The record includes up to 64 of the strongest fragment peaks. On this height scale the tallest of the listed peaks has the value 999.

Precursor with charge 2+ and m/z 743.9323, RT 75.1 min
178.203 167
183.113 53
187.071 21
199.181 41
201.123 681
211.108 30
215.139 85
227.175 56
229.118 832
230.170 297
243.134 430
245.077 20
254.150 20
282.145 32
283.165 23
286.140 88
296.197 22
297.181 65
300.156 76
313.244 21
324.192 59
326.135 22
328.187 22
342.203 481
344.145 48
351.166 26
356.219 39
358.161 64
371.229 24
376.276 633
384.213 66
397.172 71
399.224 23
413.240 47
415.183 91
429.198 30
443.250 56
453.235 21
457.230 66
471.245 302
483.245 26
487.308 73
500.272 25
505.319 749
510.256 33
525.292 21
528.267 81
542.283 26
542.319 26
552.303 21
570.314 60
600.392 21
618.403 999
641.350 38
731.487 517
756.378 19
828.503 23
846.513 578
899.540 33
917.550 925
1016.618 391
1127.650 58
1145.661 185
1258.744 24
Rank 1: DLLEVADILEK(tmt) (prob. 0.99)
Modifications: a TMT 6/10/11-plex tag on K11
Elemental formula: C64[13C]4H116N13[15N]O22
Precursor mass error: +0.5 ppm
Backbone bonds with an ion: 9 of 10
Precursor neutral mass: 1485.850 Da
Order not shown by the fragments: D1-L2
Marked peaks:
618.403  y3
917.550  y6
229.118  b2
505.319  y2
201.123  a2
376.276  y1
846.513  y5
731.487  y4
342.203  b3
243.134  internal LE
1016.618  y7
471.245  b4
230.170  whole tag
1145.661  y8
415.183  internal EVAD
286.140  internal VAD
215.139  internal LE-CO
300.156  internal EVA
487.308  y2-H2O
570.314  b5
324.192  b3-H2O
1127.650  y8-H2O
227.175  internal LL
443.250  a4
413.240  internal LEVA
199.181  internal LL-CO
356.219  internal LLE
641.350  b6
899.540  y6-H2O
282.145  internal EVA-H2O
211.108  b2-H2O
542.319  a5
1258.744  y9
399.224  internal VADI
828.503  y5-H2O
453.235  b4-H2O
187.071  internal AD
552.303  b5-H2O
600.392  y3-H2O
756.378  b7

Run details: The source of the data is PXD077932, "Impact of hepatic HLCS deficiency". Biological source: Mus musculus. Sample details: run type: fraction series; material: liver; genotype: Hlcs floxed; time: 24 h fasted; tmt mix: eGFP-injected control and iCre-injected Hlcs liver knockout; fraction: 18. Enzymatic digestion was performed using trypsin. Peptides were fragmented with HCD and the spectra were recorded on Orbitrap Fusion Lumos.